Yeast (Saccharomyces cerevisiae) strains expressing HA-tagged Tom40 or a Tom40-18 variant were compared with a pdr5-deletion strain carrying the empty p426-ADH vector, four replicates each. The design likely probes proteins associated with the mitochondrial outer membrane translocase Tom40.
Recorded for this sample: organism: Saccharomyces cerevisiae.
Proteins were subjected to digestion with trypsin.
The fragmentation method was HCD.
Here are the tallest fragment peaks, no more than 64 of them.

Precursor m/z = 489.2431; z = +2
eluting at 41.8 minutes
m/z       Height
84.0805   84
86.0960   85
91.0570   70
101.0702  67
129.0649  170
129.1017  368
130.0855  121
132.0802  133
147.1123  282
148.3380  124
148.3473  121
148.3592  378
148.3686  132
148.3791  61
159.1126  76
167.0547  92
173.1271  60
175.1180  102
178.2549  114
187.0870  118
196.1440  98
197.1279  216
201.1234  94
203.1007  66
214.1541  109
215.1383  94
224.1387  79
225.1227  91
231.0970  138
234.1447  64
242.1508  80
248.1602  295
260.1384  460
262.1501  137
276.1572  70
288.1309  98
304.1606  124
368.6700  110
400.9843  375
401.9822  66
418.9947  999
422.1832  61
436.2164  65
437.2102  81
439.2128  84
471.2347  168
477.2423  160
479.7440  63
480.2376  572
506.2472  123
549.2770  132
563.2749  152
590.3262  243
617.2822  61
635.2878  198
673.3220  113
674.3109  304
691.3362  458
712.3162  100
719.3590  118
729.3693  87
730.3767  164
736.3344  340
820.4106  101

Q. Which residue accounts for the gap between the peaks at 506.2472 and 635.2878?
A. The residue mass of glutamate (E) is 129.0426, which matches the gap of 129.0406.

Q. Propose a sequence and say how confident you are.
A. QLTEEETK
Match confidence: 99%

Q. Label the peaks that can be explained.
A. imm K-NH3 (84.0805), imm L/I (86.0960), a(1) (101.0702), y(1)-H2O (129.1017), y(1)-NH3 (130.0855), y(1) (147.1123), a(2) (214.1541), b(2)-H2O (224.1387), b(2)-NH3 (225.1227), b(2) (242.1508), y(2) (248.1602), y(6)²⁺ (368.6700), p-H2O²⁺ (480.2376), y(4) (506.2472), y(5)-H2O (617.2822), y(5) (635.2878), b(6)-H2O (712.3162), y(6) (736.3344)

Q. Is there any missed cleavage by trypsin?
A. No site was missed.

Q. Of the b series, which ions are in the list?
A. b2.